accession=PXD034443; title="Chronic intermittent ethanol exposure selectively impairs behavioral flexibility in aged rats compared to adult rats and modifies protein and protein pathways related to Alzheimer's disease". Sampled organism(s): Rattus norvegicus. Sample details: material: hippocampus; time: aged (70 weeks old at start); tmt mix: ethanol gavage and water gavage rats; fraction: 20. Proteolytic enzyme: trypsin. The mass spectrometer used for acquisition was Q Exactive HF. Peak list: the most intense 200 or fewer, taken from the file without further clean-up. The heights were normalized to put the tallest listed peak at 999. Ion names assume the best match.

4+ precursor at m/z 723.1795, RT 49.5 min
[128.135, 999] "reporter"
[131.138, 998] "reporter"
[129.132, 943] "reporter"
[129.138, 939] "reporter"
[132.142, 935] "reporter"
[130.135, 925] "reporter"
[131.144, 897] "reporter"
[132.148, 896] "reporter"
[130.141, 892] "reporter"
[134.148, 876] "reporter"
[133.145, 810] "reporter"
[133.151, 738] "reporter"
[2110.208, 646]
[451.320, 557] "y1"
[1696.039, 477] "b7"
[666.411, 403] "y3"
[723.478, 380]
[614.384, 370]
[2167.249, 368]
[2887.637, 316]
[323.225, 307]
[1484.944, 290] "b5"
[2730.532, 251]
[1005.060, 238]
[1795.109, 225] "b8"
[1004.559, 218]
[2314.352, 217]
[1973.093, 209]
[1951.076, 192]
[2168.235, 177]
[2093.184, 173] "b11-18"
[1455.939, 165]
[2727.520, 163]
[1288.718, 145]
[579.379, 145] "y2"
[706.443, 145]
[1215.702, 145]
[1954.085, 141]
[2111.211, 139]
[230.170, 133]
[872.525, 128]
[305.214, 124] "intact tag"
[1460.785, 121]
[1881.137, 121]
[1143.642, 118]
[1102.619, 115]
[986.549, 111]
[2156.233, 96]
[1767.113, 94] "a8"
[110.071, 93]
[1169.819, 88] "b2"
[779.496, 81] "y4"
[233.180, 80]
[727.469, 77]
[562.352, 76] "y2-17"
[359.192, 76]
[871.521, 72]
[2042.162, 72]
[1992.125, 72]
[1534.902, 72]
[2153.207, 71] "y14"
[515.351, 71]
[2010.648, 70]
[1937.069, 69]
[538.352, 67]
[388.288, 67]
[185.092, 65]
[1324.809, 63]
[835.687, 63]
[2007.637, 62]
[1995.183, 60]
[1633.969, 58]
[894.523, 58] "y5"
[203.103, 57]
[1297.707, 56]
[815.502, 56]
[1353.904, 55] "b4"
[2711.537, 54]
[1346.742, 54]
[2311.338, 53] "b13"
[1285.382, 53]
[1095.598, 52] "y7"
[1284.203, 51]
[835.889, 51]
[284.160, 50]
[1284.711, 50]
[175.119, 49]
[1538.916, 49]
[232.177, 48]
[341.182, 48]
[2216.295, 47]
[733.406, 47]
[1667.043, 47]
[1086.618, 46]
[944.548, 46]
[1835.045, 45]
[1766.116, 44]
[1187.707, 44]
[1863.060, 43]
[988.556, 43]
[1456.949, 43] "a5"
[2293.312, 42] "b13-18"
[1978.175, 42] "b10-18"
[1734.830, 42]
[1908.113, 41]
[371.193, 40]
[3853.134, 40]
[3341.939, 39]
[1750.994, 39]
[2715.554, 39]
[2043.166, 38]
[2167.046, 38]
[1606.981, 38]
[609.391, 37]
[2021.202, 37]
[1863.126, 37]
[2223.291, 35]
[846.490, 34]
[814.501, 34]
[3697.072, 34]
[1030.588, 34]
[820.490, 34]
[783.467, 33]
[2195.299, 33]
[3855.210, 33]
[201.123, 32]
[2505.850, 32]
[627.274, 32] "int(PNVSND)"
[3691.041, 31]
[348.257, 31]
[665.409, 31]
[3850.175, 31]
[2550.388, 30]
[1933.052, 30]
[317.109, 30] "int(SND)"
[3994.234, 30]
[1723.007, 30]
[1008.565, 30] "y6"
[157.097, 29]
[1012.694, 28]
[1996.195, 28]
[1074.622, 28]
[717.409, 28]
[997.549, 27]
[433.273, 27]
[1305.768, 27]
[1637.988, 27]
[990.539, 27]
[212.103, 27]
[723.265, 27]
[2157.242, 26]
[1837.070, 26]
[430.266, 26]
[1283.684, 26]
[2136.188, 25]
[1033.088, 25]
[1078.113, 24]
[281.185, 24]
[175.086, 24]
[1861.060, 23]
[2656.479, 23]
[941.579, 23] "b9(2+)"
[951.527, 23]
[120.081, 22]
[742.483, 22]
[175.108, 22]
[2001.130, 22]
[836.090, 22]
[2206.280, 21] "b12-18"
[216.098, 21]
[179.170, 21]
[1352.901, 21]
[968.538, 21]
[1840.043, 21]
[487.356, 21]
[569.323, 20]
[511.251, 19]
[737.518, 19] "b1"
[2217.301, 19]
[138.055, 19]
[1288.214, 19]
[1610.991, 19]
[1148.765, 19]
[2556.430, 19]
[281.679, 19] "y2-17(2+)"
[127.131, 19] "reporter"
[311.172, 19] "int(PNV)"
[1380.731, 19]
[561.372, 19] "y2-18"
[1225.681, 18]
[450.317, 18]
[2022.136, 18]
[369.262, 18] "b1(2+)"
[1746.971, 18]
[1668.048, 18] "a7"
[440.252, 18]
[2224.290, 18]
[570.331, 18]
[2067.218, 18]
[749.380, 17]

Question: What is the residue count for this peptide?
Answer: It contains 15 residues.

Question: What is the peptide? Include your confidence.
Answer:
1. [TMTpro]-K[TMTpro]K[TMTpro]PSMPNVSNDLSQK[TMTpro]	0.99

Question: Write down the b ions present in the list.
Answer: b1, b2, b4, b5, b7, b8, b9 and b13.

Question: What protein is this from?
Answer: Histone lysine acetyltransferase CREBBP (Crebbp, Q6JHU9), residues 1607 to 1621; the same sequence is also encoded elsewhere (other genes: 1).

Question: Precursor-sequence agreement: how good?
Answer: The theoretical value, m/z 723.1798, yields a relative error of -0.4 ppm.